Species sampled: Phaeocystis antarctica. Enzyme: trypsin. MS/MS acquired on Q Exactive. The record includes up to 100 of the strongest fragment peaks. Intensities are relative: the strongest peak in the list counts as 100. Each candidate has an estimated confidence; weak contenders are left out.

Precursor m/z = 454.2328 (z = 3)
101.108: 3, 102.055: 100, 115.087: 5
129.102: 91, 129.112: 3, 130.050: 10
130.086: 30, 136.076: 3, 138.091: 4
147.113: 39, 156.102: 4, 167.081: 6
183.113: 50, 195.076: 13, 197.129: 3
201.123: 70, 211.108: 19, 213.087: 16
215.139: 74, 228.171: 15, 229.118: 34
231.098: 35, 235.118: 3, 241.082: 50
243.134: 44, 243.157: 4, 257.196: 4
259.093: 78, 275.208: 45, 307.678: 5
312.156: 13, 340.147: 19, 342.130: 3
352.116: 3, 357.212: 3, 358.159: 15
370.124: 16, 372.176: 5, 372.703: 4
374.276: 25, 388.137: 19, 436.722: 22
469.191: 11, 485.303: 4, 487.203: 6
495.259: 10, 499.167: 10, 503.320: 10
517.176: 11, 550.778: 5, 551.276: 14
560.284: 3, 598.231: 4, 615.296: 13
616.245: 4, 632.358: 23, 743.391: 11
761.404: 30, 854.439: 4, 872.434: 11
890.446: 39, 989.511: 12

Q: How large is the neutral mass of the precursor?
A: 1359.677 Da = 3 × (m/z − 1.00728).

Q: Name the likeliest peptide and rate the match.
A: IEEVEEEEVKK
Estimated confidence: 0.99

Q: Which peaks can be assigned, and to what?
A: {"147.113": "y1 +K", "275.208": "y2 +K", "374.276": "y3 +V", "503.320": "y4 +E", "632.358": "y5 +E", "761.404": "y6 +E", "890.446": "y7 +E", "989.511": "y8 +V", "495.259": "y8^2+", "243.134": "b2 +IE", "372.176": "b3 +E", "129.102": "y1-H2O", "130.086": "y1-NH3", "257.196": "y2-H2O", "485.303": "y4-H2O", "243.157": "y4-H2O^2+", "307.678": "y5-H2O^2+", "743.391": "y6-H2O", "872.434": "y7-H2O", "436.722": "y7-H2O^2+", "550.778": "y9-H2O^2+", "615.296": "y10-H2O^2+", "215.139": "a2", "357.212": "internal-EVK", "358.159": "internal-EEV", "370.124": "internal-EEE-H2O", "388.137": "internal-EEE", "487.203": "internal-EEVE", "517.176": "internal-EEEE", "101.108": "immonium K", "102.055": "immonium E"}

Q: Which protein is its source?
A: Histidine kinase/HSP90-like ATPase domain-containing protein (PANT1444_LOCUS2762, A0A6T7NR60), residues 242 to 252 (shared; other genes: 1).

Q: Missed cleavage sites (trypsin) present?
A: Yes: after K10 (1 in all).

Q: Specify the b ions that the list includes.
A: b2 and b3.

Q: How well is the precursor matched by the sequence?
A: The m/z calculates to 454.2329, so the error is -0.3 ppm.